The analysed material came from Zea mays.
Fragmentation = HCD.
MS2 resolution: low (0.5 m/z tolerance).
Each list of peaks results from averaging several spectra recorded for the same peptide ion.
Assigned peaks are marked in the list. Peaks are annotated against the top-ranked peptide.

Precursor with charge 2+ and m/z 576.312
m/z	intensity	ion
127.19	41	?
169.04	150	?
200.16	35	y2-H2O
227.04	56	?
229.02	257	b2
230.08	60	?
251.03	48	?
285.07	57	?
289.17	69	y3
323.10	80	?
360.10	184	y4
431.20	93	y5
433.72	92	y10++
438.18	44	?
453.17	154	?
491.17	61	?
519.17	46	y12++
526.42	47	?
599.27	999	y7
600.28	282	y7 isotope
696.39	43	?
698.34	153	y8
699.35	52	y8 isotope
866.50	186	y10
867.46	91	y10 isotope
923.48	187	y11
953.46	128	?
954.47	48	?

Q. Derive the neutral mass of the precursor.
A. The value is 1150.609 Da, the product of (m/z − 1.00728) and 2.

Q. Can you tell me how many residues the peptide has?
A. Peptide length = 13 residues.

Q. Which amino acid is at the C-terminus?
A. Lysine, K.

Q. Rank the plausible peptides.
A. NNGPAVPAAAAAK
Estimated probability: 0.99

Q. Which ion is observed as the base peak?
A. The ion observed at m/z 599.27 is y7. It represents the last 7 residues (PAAAAAK), charge 1+.

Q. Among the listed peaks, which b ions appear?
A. b2.

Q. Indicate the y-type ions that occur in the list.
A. y3, y4, y5, y7, y8, y10, y11 and y12.